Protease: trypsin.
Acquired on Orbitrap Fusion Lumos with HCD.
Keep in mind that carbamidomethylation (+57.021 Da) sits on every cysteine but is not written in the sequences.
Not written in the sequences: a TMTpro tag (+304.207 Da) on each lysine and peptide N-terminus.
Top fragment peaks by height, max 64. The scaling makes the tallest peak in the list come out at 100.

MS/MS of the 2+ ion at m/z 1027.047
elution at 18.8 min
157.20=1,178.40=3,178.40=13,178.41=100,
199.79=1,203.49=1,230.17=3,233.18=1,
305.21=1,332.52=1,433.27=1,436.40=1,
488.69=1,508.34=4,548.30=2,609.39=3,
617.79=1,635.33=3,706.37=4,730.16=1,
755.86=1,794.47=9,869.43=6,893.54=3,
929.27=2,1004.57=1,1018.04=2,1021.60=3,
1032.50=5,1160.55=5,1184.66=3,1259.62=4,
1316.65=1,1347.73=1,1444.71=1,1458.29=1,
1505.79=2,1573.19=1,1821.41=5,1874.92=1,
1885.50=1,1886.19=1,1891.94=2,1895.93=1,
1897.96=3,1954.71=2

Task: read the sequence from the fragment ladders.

Precursor record: m/z 1027.047 | charge 2+ | neutral mass 2052.079 Da.

Here is the y series, read from the C-terminus and starting from water plus a proton (19.018):
y2 508.34: +489.32 = possibly G + K(+304.21)
y3 609.39: +101.05 = T
y5 794.47: +185.08 = possibly A + N, or G + Q
y6 893.54: +99.07 = V
y7 1021.60: +128.06 = Q
y8 1184.66: +163.06 = Y
y9 1347.73: +163.07 = Y
y11 1505.79: +158.06 = possibly A + S, or G + T
What remains between the final y ion and the whole peptide (MH+)? 547.30 = possibly D + Q, or E + N, or G + W, after taking off the terminal +304.21

The b series is read from the N-terminus and starts from a proton (1.007):
b 433.27: +432.26 = possibly Q, or A + G, after taking off the terminal +304.21
b 548.30: +115.03 = D
b 635.33: +87.03 = S
b 706.37: +71.04 = A
b 869.43: +163.06 = Y
b 1032.50: +163.07 = Y
b 1160.55: +128.05 = Q
b 1259.62: +99.07 = V
b 1316.65: +57.03 = G
b 1444.71: +128.06 = Q
Remaining mass between the last b ion and MH+ - H2O: 590.37 = an unread stretch

That gives [432.26 Da]DSAYYQVGQT[489.32 Da]; these steps do not settle the rest.

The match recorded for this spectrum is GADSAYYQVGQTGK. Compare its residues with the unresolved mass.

[+304.2071]-GA weighs 432.266, for the gap of 432.26.
GK[+304.2071] weighs 489.324, for the gap of 489.32.
The whole peptide comes to 2052.077 Da, against 2052.079 measured.

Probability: 0.99
Labelled peaks: 305.21 cleaved tag, 433.27 b2, 508.34 y2, 548.30 b3, 609.39 y3, 635.33 b4, 706.37 b5, 794.47 y5, 869.43 b6, 893.54 y6, 1004.57 y7-17, 1018.04 precursor-18(2+), 1021.60 y7, 1032.50 b7, 1160.55 b8, 1184.66 y8, 1259.62 b9, 1316.65 b10, 1347.73 y9, 1444.71 b11, 1505.79 y11